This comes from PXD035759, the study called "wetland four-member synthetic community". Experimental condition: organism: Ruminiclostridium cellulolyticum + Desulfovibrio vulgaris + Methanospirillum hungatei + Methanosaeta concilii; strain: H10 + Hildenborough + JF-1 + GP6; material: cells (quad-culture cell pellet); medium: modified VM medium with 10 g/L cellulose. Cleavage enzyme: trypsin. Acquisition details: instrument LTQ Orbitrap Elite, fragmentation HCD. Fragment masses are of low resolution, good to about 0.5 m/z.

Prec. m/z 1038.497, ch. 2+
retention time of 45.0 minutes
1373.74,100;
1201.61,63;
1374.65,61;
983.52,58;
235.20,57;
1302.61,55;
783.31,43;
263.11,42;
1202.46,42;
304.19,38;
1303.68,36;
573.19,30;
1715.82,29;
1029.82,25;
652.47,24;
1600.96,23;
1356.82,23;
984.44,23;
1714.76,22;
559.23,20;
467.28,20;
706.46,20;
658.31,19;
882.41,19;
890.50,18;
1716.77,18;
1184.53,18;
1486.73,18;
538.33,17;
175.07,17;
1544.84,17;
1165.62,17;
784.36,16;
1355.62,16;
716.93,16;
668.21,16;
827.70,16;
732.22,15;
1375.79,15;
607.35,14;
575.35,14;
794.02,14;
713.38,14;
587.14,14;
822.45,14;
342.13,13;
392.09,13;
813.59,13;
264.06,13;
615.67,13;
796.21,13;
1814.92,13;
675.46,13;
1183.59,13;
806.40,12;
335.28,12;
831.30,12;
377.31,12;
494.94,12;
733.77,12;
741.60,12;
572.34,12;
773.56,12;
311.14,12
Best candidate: YVVNGGIATW(diox)TVMNAYER (probable)
Modifications: dioxidation on W10
Calculated mass: 2074.9782 Da
Intensity explained: 65%
Cleavages seen: 15 of 17
Protein match: Glucanase (Ccel_0732, B8I7V4)
Protein positions: 382-399
Residues whose order the peaks leave open: Y1-V2
Fragment assignments: 1373.74 (y11); 1201.61 (y9); 1374.65 (y11 isotope); 983.52 (y8); 235.20 (a2); 1302.61 (y10); 783.31 (y6); 263.11 (b2); 1202.46 (y9 isotope); 304.19 (y2); 1303.68 (y10 isotope); 573.19 (b6-NH3); 1715.82 (y15 isotope); 1029.82 (parent-H2O(2+)); 652.47 (y5); 1600.96 (y14); 984.44 (y8 isotope); 1714.76 (y15); 467.28 (y3); 882.41 (y7); 1184.53 (y9-NH3); 1486.73 (y12); 538.33 (y4); 175.07 (y1); 784.36 (y6 isotope); 1355.62 (y11-H2O); 675.46 (a7); 1183.59 (y9-H2O); 572.34 (b6-H2O)